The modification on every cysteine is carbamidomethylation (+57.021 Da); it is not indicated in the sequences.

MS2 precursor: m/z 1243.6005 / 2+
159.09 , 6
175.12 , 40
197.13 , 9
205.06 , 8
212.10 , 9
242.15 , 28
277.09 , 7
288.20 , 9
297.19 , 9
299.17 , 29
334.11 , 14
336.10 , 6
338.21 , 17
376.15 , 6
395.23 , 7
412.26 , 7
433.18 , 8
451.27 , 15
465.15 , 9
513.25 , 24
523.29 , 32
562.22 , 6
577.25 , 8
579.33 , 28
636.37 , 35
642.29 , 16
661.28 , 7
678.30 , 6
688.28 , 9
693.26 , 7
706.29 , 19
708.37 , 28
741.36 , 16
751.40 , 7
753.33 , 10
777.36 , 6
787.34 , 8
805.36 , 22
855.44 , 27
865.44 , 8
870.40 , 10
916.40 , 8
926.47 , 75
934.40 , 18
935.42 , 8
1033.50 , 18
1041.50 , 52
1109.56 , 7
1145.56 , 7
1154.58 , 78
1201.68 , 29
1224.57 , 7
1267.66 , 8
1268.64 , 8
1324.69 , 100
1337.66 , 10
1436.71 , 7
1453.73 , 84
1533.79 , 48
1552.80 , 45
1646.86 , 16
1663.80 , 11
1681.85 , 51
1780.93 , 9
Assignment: AGLMGM(+15.99)EVEVEGILDAFEQYLR
Estimated probability: 75%
Runners-up: AGLM(+15.99)GMEVEVEGILDAFEQYLR [25%]
The peaks do not settle the modification site.
Protein: Sodium stibogluconate resistance protein (Tb07.27E10.660, Q57ZF5) | Position in protein: 197-218
Marked peaks for the leading candidate: 175.12 [y1], 288.20 [y2], 451.27 [y3], 579.33 [y4], 708.37 [y5], 855.44 [y6], 926.47 [y7], 1041.50 [y8], 1154.58 [y9], 1267.66 [y10], 1324.69 [y11], 1453.73 [y12], 1552.80 [y13], 1681.85 [y14], 1780.93 [y15], 242.15 [b3], 577.25 [b6], 706.29 [b7], 805.36 [b8], 934.40 [b9], 1436.71 [y12-NH3], 513.25 [b6-CH4SO], 642.29 [b7-CH4SO], 688.28 [b7-H2O], 741.36 [b8-CH4SO], 787.34 [b8-H2O], 870.40 [b9-CH4SO], 916.40 [b9-H2O], 678.30 [a7], 777.36 [a8], 205.06 [GM(+15.99) internal], 277.09 [M(+15.99)E internal], 334.11 [GM(+15.99)E internal], 336.10 [MGM(+15.99) internal], 376.15 [M(+15.99)EV internal], 433.18 [GM(+15.99)EV internal], 465.15 [MGM(+15.99)E internal]

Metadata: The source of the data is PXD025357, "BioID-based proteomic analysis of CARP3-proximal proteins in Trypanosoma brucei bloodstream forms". organism=Trypanosoma brucei. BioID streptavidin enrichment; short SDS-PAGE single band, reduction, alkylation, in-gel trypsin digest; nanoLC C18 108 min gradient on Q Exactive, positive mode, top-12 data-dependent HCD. Conditions of this sample: material: cells; time: bloodstream form. Cleaved with trypsin. Mass spectrometer: Q Exactive. Fragment m/z values are singly charged equivalents where a charge could be assigned, and as recorded otherwise.